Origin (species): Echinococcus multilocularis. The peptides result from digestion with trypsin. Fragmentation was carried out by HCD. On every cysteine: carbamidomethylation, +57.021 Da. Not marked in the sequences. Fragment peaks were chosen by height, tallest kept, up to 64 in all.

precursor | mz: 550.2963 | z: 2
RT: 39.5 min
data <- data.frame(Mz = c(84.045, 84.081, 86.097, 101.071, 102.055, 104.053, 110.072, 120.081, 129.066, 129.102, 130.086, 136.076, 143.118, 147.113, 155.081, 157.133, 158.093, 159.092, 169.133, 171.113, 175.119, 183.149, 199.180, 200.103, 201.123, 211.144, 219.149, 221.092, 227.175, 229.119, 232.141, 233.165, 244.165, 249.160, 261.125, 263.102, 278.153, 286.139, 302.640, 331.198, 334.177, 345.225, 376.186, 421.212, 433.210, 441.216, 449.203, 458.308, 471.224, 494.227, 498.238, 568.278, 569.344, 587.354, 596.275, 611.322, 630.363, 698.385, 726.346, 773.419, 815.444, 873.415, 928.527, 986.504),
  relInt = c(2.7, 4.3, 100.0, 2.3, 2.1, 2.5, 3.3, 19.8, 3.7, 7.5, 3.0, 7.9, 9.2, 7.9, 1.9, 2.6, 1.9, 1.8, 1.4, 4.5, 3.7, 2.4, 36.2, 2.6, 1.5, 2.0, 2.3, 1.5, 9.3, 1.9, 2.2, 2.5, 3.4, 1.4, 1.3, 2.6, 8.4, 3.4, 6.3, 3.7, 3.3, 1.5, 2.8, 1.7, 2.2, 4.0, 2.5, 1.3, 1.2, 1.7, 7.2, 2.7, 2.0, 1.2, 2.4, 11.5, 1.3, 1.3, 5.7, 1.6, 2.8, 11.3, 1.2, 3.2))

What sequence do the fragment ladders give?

With a charge of 2+, the precursor at m/z 550.2963 amounts to 1098.578 Da as a neutral molecule.

Start at 19.018 (water plus a proton) and follow the y series from the C-terminus:
y1 147.113: +128.095 = K
y2 278.153: +131.040 = M
y3 441.216: +163.063 = Y
y4 498.238: +57.022 = G
y5 611.322: +113.084 = L/I
y6 726.346: +115.024 = D
y7 873.415: +147.069 = F
y8 986.504: +113.089 = L/I
The whole peptide (MH+) lies 113.08 above the last y ion, matching L/I

The sequence assigned to this spectrum is ILFDLGYMK, and its computed mass is 1098.578 Da. These steps cannot tell L from I.

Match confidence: confident
Labelled peaks:
ion	m/z
K-17 immonium	84.081
L/I immonium	86.097
M immonium	104.053
F immonium	120.081
y1-18	129.102
y1-17	130.086
Y immonium	136.076
LG-28 internal	143.118
y1	147.113
LG internal	171.113
a2	199.180
DL-28 internal	201.123
GY internal	221.092
b2	227.175
DL internal	229.119
y2-17	261.125
FD internal	263.102
y2	278.153
DLG internal	286.139
LGY internal	334.177
LFD internal	376.186
FDLG internal	433.210
y3	441.216
DLGY internal	449.203
y4	498.238
y5	611.322
y6	726.346
y7	873.415
y8	986.504